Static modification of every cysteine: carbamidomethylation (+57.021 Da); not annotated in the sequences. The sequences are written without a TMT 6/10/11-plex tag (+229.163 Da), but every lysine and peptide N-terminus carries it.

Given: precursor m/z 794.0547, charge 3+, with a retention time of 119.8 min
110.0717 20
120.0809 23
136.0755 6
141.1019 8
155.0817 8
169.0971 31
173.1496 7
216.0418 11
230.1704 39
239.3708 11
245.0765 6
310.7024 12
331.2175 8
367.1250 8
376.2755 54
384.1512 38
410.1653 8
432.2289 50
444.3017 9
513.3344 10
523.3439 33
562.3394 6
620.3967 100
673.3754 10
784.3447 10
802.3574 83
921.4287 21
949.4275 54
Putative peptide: TLY[+79.9663]DFPGNDAEDLPFK (prob. 90%)
Modifications: phosphorylation on Y3; Calculated mass: 2379.1441 Da; Precursor error: -0.8 ppm
Interpreted peaks:
m/z 120.0809: immonium F
m/z 136.0755: immonium Y
m/z 155.0817: internal PG
m/z 216.0418: immonium Y(ph)
m/z 230.1704: cleaved tag
m/z 245.0765: internal ED
m/z 310.7024: y3++
m/z 331.2175: b1+
m/z 376.2755: y1+
m/z 384.1512: internal PGND
m/z 444.3017: b2+
m/z 523.3439: y2+
m/z 620.3967: y3+
m/z 784.3447: b4-H2O+
m/z 802.3574: b4+
m/z 921.4287: a5+
m/z 949.4275: b5+

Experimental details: Sample source (organism): Homo sapiens. Experimental condition: material: epithelial cells; health: HER2-positive breast cancer; extract: phosphotyrosine immunoprecipitation and IMAC phosphopeptide enrichment. Cleaved with trypsin. MS instrument: Q Exactive | fragmentation: HCD.